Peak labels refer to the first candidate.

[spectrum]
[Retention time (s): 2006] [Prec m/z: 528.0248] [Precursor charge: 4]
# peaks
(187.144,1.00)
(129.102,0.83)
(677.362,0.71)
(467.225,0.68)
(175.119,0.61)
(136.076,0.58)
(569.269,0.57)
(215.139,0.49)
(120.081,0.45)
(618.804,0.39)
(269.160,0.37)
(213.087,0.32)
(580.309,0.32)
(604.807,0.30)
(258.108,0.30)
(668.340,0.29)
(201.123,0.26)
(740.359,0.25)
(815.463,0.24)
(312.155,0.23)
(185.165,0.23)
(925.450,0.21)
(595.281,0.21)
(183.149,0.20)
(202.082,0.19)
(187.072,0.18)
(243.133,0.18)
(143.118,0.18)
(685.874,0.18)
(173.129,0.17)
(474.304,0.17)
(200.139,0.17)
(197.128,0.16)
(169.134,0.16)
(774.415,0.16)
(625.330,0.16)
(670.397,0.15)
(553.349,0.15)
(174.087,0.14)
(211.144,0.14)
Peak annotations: {"175.119": "y1", "467.225": "y3", "580.309": "y4", "677.362": "y5", "774.415": "y6", "187.072": "b2", "258.108": "b3", "925.450": "b9", "569.269": "b11 2+", "618.804": "b12 2+", "668.340": "b13 2+", "169.134": "int. VP-CO", "183.149": "int. PI-CO", "197.128": "int. VP", "200.139": "int. AK", "211.144": "int. PI", "213.087": "int. PD", "312.155": "int. PDV", "120.081": "Imm-F", "136.076": "Imm-Y"}
Best hit: ADAAKSPFHPDVVPPIYER
Confidence: 99%
Modifications: none
Formula: C97H145N25O28
Calculated monoisotopic mass: 2108.0691 Da
Explained intensity: 54%
Bond coverage: 10 of 18
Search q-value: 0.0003
From protein: Oxysterol-binding protein (AA0117_g12175, A0A177DA65)
Residues: 380-398
Residues the ladder does not order: A1-D2, A4-H9, P10-D11, Y17-E18

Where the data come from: The study profiles surface-exposed and secreted proteins of allergenic fungal conidia by trypsin shaving, comparing the Aspergillus fumigatus surface proteome across growth temperatures and germination stages, and extends the comparison to Alternaria alternata, Penicillium rubens and Cladosporium herbarum. Enzyme: trypsin. Acquisition instrument: Q Exactive.